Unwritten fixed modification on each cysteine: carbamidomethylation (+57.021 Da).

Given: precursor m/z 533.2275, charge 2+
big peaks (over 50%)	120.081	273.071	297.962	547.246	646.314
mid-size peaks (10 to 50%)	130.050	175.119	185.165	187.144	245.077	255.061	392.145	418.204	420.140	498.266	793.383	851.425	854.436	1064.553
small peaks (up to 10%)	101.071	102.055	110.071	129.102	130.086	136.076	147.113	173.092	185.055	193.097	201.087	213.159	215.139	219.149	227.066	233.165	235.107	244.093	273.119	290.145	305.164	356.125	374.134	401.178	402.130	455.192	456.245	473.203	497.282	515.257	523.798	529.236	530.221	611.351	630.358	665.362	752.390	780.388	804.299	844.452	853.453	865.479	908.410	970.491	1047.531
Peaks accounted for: 175.119 -> y(1); 290.145 -> y(2); 418.204 -> y(3); 547.246 -> y(4); 646.314 -> y(5); 793.383 -> y(6); 908.410 -> y(7); 273.071 -> b(2); 420.140 -> b(3); 273.119 -> y(2)-NH3; 401.178 -> y(3)-NH3; 529.236 -> y(4)-H2O; 530.221 -> y(4)-NH3; 255.061 -> b(2)-H2O; 402.130 -> b(3)-H2O; 130.050 -> a(1); 245.077 -> a(2); 392.145 -> a(3); 244.093 -> internal QD; 101.071 -> Q immonium; 102.055 -> E immonium; 120.081 -> F immonium
Sequences that fit: {"(+42.01)-DDFVEQDR": "80%"}

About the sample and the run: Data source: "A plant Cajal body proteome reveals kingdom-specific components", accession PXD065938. The origin of the sample is Nicotiana benthamiana. Sample details: material: leaf nuclear fractions and isolated Cajal bodies; extract: fluorescence-activated sorted nuclei and particles, crosslink reversed; method: label-free, Orbitrap Exploris 480, top20 HCD; pooled peak list. Proteins were subjected to digestion with trypsin. The peak lists were processed by MaxQuant, which moves fragments of known charge to their 1+ m/z.